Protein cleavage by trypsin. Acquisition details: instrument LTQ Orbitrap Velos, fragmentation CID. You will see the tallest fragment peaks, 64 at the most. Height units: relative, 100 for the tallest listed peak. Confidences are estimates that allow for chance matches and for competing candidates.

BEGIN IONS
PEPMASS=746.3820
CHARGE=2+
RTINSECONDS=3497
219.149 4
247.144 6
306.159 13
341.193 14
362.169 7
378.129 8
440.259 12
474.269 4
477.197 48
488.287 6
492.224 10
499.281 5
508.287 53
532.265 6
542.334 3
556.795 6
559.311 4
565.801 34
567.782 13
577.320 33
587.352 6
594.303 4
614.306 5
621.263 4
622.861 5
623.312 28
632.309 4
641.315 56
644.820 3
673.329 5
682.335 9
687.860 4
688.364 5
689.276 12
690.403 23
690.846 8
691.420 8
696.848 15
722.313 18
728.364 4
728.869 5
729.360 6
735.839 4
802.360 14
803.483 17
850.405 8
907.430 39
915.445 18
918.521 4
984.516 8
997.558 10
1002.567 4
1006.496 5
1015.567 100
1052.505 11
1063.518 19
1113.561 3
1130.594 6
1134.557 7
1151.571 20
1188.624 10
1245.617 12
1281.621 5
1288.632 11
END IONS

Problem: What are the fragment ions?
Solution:
a2: 219.149
b2: 247.144
y3: 341.193
b3: 362.169
FDD internal: 378.129
y4: 440.259
b4: 477.197
y9-H2O^2: 499.281
y9^2: 508.287
y10-H2O^2: 556.795
y10^2: 565.801
y5: 577.320
y11-H2O^2: 614.306
y11^2: 623.312
b11^2: 644.820
b12^2: 673.329
b6: 689.276
y6: 690.403
y12^2: 696.848
b7: 802.360
y7: 803.483
b8: 915.445
y8: 918.521
y9-H2O: 997.558
y9: 1015.567
b9: 1052.505
y10-NH3: 1113.561
y10: 1130.594
b10: 1151.571
y11: 1245.617
b11: 1288.632

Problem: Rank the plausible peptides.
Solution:
#1 VFDDPDIIHVHGK	0.99

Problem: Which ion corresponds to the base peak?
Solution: Peak m/z 1015.567 -> y9: the last 9 residues (PDIIHVHGK), charge 1+.

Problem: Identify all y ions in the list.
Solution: y3, y4, y5, y6, y7, y8, y9, y10, y11 and y12.

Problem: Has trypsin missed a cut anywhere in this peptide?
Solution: None.